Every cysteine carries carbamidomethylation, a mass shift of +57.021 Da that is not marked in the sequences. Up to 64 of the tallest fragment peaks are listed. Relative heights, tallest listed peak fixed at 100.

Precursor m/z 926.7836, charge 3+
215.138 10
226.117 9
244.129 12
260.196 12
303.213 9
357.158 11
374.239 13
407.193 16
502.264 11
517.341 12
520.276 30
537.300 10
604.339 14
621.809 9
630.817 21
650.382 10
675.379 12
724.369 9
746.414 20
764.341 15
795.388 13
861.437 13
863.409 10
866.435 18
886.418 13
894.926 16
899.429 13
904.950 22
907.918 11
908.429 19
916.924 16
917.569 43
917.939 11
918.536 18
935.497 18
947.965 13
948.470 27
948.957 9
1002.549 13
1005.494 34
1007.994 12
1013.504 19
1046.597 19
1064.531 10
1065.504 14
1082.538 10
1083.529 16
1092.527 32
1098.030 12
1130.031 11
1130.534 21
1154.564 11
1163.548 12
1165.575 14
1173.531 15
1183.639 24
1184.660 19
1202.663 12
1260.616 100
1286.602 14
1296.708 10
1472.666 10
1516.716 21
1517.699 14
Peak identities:
b4	520.276
y10	1183.639
y19^2 isotope	1130.534
y9	1046.597
b3	407.193
b6	764.341
y18^2	1065.504
y3	374.239
y19-CH4SO^2	1098.030
y2	260.196
y17^2	1007.994
b4-H2O	502.264
y19^2	1130.031
y4	537.300
y11	1296.708
y5	650.382
Sequence: YDKIEDM[Oxidation]AMMTHLHEPAVLYNLK, very weak / YDKIEDMAM[Oxidation]MTHLHEPAVLYNLK, very weak / YDKIEDMAMM[Oxidation]THLHEPAVLYNLK, very weak
Neutral mass: 2777.329 Da

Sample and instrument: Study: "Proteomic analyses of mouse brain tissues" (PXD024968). Derived from Mus musculus. The study examines brain proteome changes in a creatine transporter (Slc6a8) knockout mouse model of creatine transporter deficiency and the effect of intranasal dodecyl creatine ester treatment. Label-free proteomics was done on cortex, hippocampus, cerebellum, brain stem and muscle from wild-type, vehicle-treated knockout and treated knockout mice (8 per group). This run set holds vehicle-treated knockout and wild-type mice. Protease for the digest: trypsin. Spectra were acquired by HCD fragmentation; the instrument was Q Exactive HF.